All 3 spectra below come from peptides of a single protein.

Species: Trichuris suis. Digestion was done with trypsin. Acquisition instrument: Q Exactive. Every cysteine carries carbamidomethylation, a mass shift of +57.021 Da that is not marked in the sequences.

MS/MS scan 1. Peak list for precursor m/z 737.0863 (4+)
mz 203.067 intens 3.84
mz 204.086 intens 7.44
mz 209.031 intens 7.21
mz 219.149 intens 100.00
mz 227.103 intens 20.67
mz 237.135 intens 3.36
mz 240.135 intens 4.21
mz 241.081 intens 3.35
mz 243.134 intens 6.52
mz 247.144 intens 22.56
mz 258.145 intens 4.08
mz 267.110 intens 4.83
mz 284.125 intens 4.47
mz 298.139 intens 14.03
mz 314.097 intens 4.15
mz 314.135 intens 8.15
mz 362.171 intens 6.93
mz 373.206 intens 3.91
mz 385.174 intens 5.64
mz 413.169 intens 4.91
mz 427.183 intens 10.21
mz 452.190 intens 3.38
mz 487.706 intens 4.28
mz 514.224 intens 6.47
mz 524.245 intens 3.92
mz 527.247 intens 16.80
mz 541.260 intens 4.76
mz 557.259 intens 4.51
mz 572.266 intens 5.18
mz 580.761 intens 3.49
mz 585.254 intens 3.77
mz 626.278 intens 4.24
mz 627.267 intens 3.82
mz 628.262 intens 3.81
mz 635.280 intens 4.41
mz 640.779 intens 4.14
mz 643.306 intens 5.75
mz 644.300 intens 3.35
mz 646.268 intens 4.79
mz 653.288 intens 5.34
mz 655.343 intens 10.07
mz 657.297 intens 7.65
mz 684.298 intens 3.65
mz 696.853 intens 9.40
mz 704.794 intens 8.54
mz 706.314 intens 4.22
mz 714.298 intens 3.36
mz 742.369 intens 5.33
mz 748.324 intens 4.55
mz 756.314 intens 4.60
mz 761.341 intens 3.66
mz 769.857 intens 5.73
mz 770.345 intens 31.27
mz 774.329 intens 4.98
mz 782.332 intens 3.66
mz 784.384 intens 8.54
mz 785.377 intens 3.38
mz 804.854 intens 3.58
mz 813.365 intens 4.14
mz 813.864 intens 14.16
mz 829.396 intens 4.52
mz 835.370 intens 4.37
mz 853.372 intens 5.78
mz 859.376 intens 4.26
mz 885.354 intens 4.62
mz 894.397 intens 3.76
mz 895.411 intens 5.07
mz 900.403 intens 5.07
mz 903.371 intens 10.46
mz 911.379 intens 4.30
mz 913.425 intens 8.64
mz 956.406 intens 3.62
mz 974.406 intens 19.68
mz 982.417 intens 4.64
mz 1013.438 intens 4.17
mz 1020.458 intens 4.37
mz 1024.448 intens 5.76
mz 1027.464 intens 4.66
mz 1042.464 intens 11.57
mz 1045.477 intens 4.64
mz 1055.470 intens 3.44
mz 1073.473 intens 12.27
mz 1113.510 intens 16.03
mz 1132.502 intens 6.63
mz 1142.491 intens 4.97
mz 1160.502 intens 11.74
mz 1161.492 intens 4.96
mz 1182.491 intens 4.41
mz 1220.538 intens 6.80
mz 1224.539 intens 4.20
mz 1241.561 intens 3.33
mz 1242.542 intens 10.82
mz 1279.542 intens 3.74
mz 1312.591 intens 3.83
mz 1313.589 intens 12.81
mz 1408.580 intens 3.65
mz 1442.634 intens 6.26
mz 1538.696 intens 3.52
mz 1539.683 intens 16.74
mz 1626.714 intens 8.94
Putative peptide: FVDSEGKEGAEAVSPEAEAEQ[+0.9840]EKHEEL
Match confidence: almost certain
Peaks accounted for: 527.247 y4+, 655.343 y5+, 784.384 y6+, 913.425 y7+, 1042.464 y8+, 1113.510 y9+, 557.259 y9++, 1242.542 y10+, 1313.589 y11+, 657.297 y11++, 1442.634 y12+, 1539.683 y13+, 770.345 y13++, 1626.714 y14+, 813.864 y14++, 1027.464 y19++, 900.403 y25+++, 247.144 b2+, 362.171 b3+, 1020.458 b10+, 1220.538 b12+, 243.134 y2-H2O+, 895.411 y7-H2O+, 1024.448 y8-H2O+, 1224.539 y10-H2O+, 761.341 y13-H2O++, 804.854 y14-H2O++, 219.149 a2+, 203.067 internal-DS, 227.103 internal-PE, 240.135 internal-KE-H2O, 258.145 internal-KE, 267.110 internal-HE, 298.139 internal-PEA, 314.135 internal-SPE, 385.174 internal-SPEA, 427.183 internal-PEAE, 524.245 internal-Q[+0.9840]EKH, 627.267 internal-PEAEAE

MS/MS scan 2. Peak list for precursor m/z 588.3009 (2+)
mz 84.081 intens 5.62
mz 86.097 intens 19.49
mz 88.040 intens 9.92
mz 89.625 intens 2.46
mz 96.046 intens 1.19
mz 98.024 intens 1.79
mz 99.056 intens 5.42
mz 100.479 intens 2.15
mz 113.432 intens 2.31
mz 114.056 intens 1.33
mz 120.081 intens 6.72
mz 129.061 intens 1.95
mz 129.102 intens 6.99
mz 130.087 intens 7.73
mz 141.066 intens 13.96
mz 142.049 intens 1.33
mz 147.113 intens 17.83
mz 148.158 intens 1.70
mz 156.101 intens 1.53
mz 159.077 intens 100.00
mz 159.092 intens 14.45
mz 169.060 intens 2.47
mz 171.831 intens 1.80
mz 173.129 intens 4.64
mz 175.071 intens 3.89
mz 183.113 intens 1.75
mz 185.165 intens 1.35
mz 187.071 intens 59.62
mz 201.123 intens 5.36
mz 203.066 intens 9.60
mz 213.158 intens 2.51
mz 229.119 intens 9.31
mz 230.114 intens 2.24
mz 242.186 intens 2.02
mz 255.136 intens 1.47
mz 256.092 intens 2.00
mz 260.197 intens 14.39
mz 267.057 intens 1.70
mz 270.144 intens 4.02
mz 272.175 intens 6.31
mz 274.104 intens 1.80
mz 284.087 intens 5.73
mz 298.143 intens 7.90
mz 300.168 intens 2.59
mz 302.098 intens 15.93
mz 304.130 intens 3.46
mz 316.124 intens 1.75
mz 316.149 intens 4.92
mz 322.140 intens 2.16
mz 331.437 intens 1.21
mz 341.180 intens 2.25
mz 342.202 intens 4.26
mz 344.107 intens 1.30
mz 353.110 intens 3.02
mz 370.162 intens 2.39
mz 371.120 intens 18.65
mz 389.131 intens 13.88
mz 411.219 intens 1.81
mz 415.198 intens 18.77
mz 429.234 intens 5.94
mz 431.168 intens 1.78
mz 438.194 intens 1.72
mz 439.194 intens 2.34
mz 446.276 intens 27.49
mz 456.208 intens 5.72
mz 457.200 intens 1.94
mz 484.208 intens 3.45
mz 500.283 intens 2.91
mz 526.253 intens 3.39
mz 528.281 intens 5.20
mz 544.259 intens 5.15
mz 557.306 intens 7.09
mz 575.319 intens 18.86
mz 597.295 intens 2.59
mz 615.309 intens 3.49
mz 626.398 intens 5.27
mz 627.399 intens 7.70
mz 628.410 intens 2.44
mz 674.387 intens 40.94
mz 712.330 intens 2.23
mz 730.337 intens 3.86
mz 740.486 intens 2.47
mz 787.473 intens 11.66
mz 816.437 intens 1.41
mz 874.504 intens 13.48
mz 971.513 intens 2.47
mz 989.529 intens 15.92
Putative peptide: DADSIVQ[+0.9840]WLK
Match confidence: almost certain
Peaks accounted for: 147.113 y1+, 260.197 y2+, 446.276 y3+, 575.319 y4+, 674.387 y5+, 787.473 y6+, 874.504 y7+, 989.529 y8+, 187.071 b2+, 302.098 b3+, 389.131 b4+, 129.102 y1-H2O+, 130.087 y1-NH3+, 242.186 y2-H2O+, 557.306 y4-H2O+, 971.513 y8-H2O+, 169.060 b2-H2O+, 284.087 b3-H2O+, 371.120 b4-H2O+, 484.208 b5-H2O+, 88.040 a1+, 159.077 a2+, 274.104 a3+, 173.129 internal-SI-CO, 175.071 internal-DS-CO, 183.113 internal-SI-H2O, 185.165 internal-IV-CO, 201.123 internal-SI, 203.066 internal-DS, 213.158 internal-IV, 229.119 internal-VQ[+0.9840], 272.175 internal-WL-CO, 298.143 internal-DSI-H2O, 300.168 internal-WL, 316.149 internal-DSI, 342.202 internal-IVQ[+0.9840], 415.198 internal-VQ[+0.9840]W, 429.234 internal-SIVQ[+0.9840], 528.281 internal-IVQ[+0.9840]W, 84.081 immonium K-NH3, 86.097 immonium L/I, 159.092 immonium W

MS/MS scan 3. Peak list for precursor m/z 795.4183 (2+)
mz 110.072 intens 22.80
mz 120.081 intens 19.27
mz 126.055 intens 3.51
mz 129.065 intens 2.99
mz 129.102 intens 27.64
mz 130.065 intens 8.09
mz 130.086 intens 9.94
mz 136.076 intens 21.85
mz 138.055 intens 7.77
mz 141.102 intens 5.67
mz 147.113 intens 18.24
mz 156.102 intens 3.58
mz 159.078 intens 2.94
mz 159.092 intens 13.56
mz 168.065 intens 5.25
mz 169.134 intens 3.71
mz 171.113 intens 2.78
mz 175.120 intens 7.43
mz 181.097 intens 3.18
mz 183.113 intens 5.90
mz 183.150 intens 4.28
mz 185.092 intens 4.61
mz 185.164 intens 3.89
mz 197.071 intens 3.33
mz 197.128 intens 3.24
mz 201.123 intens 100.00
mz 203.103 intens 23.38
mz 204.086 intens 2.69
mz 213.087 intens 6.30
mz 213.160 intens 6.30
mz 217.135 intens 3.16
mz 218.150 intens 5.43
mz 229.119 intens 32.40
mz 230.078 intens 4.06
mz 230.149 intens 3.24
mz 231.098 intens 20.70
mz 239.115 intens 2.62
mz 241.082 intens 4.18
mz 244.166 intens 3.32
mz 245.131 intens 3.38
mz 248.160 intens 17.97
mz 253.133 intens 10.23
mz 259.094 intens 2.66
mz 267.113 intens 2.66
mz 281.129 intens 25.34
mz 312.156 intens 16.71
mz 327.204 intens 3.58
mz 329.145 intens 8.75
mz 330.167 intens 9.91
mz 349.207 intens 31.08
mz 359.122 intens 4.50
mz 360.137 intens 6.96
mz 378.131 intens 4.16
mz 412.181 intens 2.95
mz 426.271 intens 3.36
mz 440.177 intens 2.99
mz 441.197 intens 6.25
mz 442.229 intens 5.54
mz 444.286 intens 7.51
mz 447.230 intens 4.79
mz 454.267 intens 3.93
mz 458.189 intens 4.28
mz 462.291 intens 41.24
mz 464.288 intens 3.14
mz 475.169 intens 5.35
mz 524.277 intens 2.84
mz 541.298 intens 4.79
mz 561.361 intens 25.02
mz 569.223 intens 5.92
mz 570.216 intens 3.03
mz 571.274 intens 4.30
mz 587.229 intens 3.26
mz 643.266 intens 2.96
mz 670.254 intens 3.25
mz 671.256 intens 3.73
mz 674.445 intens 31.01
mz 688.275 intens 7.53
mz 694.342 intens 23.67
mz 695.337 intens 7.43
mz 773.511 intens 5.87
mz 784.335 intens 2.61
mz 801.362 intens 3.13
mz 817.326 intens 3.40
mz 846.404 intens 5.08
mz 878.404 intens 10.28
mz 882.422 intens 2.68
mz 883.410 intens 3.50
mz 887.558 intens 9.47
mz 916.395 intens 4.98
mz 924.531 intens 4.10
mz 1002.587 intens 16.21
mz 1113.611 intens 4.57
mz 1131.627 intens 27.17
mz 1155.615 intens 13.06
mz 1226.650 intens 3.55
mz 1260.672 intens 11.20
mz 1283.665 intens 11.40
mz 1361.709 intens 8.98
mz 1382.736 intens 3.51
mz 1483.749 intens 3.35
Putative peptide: DITEEDNVLVLTTK
Match confidence: almost certain
Peaks accounted for: 147.113 y1+, 248.160 y2+, 349.207 y3+, 462.291 y4+, 561.361 y5+, 674.445 y6+, 773.511 y7+, 887.558 y8+, 444.286 y8++, 1002.587 y9+, 1131.627 y10+, 1260.672 y11+, 1361.709 y12+, 229.119 b2+, 330.167 b3+, 817.326 b7+, 916.395 b8+, 129.102 y1-H2O+, 130.086 y1-NH3+, 230.149 y2-H2O+, 1113.611 y10-H2O+, 312.156 b3-H2O+, 441.197 b4-H2O+, 201.123 a2+, 185.092 internal-TT-H2O, 185.164 internal-VL-CO, 203.103 internal-TT, 213.087 internal-TE-H2O, 213.160 internal-VL, 230.078 internal-DN, 231.098 internal-TE, 241.082 internal-EE-H2O, 259.094 internal-EE, 327.204 internal-NVL, 329.145 internal-DNV, 359.122 internal-EDN, 426.271 internal-NVLV, 442.229 internal-DNVL, 458.189 internal-EDNV, 475.169 internal-TEED

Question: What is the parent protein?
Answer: Protein disulfide-isomerase (M513_06612, A0A085N2H7).

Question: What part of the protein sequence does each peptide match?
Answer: DITEEDNVLVLTTK (19-32), DADSIVQWLK (118-127), FVDSEGKEGAEAVSPEAEAEQEKHEEL (464-490).

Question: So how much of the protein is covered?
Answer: 51 of 490 residues (10%).